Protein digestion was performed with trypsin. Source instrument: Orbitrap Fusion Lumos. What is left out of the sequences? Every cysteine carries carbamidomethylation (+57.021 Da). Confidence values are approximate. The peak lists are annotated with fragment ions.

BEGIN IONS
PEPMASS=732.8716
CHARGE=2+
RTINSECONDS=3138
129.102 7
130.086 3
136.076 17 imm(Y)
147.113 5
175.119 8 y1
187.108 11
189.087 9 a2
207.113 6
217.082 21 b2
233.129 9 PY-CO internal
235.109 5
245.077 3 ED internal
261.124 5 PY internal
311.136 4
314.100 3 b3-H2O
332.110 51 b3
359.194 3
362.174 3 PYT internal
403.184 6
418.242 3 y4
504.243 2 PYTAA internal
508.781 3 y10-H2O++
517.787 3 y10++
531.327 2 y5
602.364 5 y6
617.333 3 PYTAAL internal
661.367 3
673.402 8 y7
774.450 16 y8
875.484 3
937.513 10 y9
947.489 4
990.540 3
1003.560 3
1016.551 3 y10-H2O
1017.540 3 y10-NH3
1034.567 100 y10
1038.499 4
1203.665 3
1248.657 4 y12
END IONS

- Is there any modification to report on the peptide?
  Negative.

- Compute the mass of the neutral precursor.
  1463.729 Da, which is the difference m/z − 1.00728 multiplied by 2.

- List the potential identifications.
  - SEDVPYTAALTAAR: 0.99

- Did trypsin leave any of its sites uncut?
  None were missed.

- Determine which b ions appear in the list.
  b2 and b3.

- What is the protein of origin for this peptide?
  V-type proton ATPase subunit S1 (ATP6AP1, A0A6J2EAS4), residues 206 to 219.

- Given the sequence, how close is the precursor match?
  The theoretical m/z is 732.8701, which gives an error of +2.1 ppm.